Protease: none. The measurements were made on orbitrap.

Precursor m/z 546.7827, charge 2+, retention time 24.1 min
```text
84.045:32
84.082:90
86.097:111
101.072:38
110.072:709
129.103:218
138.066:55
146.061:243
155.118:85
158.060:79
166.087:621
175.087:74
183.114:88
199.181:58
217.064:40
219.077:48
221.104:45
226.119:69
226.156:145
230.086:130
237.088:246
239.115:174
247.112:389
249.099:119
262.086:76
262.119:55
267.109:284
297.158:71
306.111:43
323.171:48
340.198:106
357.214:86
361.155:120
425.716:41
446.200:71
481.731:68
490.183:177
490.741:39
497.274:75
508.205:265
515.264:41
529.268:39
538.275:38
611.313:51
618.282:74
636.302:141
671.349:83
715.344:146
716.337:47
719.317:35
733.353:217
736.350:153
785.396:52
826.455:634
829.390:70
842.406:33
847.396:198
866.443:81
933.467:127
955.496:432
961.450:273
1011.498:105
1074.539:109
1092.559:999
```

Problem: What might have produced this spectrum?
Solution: HEGQRQPQI (secure)

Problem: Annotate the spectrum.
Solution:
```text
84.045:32 [immonium E-H2O]
84.082:90 [?]
86.097:111 [immonium L/I]
101.072:38 [immonium Q]
110.072:709 [immonium H]
129.103:218 [?]
138.066:55 [?]
146.061:243 [?]
155.118:85 [?]
158.060:79 [?]
166.087:621 [?]
175.087:74 [?]
183.114:88 [?]
199.181:58 [?]
217.064:40 [?]
219.077:48 [?]
221.104:45 [?]
226.119:69 [?]
226.156:145 [?]
230.086:130 [?]
237.088:246 [?]
239.115:174 [a(2)]
247.112:389 [?]
249.099:119 [b(2)-H2O]
262.086:76 [?]
262.119:55 [?]
267.109:284 [b(2)]
297.158:71 [?]
306.111:43 [?]
323.171:48 [?]
340.198:106 [?]
357.214:86 [y(3)]
361.155:120 [?]
425.716:41 [?]
446.200:71 [?]
481.731:68 [?]
490.183:177 [?]
490.741:39 [?]
497.274:75 [?]
508.205:265 [?]
515.264:41 [?]
529.268:39 [?]
538.275:38 [?]
611.313:51 [?]
618.282:74 [?]
636.302:141 [?]
671.349:83 [?]
715.344:146 [?]
716.337:47 [?]
719.317:35 [b(6)-NH3]
733.353:217 [?]
736.350:153 [b(6)]
785.396:52 [?]
826.455:634 [y(7)]
829.390:70 [?]
842.406:33 [?]
847.396:198 [?]
866.443:81 [?]
933.467:127 [?]
955.496:432 [y(8)]
961.450:273 [?]
1011.498:105 [?]
1074.539:109 [?]
1092.559:999 [precursor]
```